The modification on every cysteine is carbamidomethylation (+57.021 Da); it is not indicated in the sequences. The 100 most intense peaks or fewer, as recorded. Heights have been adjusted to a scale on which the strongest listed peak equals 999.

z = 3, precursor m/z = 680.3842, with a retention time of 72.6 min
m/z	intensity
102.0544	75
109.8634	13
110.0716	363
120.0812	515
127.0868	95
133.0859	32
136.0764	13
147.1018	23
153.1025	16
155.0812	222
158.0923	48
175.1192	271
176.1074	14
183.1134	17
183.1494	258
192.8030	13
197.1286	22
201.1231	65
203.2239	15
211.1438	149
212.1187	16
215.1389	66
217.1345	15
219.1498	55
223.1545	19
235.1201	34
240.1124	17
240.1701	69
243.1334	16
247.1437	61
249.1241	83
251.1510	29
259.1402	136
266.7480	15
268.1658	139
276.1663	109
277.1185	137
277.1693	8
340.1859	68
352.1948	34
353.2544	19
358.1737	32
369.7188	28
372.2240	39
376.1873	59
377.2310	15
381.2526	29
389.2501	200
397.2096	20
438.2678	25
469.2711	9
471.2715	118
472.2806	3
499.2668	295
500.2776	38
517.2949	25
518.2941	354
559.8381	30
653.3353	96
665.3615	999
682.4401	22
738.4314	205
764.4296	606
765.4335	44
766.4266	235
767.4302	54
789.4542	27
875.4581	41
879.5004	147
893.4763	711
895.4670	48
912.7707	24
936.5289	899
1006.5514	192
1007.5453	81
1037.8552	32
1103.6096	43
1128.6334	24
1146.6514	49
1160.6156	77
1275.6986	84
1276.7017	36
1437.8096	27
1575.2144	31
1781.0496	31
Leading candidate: FTIHPGILGPLEVFEITR
Conf.: 0.99
Molecular formula: C97H151N23O25; Monoisotopic mass: 2038.1251 Da; From protein: Arginine deiminase (arcA, S6A2A1); Measured neutral mass: 2038.131 Da
Assignments:
102.05,Imm-E
110.07,Imm-H
120.08,Imm-F
127.09,internal-PG-CO
155.08,internal-PG
158.09,y1-NH3
175.12,y1
183.15,internal-PL-CO
197.13,internal-TI-H2O
211.14,internal-PL
215.14,internal-TI
219.15,internal-VF-CO
223.15,internal-IH-CO
235.12,internal-HP
243.13,internal-LE
247.14,internal-VF
249.12,b2
251.15,internal-IH
259.14,y2-NH3
268.17,internal-PGI
276.17,y2
277.12,internal-FE
277.17,y2 iso1
340.19,internal-PLE
352.19,internal-TIH
358.17,internal-EVF-H2O
372.22,y3-NH3
376.19,internal-EVF
381.25,internal-PGIL
389.25,y3
397.21,internal-GPLE
438.27,internal-PGILG
471.27,a4
499.27,b4
500.28,y4-H2O
517.29,b10++
518.29,y4
653.34,b6
665.36,y5
738.43,a7
764.43,y6
765.43,y6 iso1
766.43,b7
767.43,b7 iso1
875.46,y7-H2O
879.50,b8
893.48,y7
936.53,b9
1006.55,y8
1103.61,y9
1146.65,b11
1160.62,y10
1275.70,b12
1276.70,b12 iso1

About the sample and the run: The sample: organism: Treponema pedis; material: cell pellet. Digestion was done with trypsin. Acquisition instrument: Q Exactive.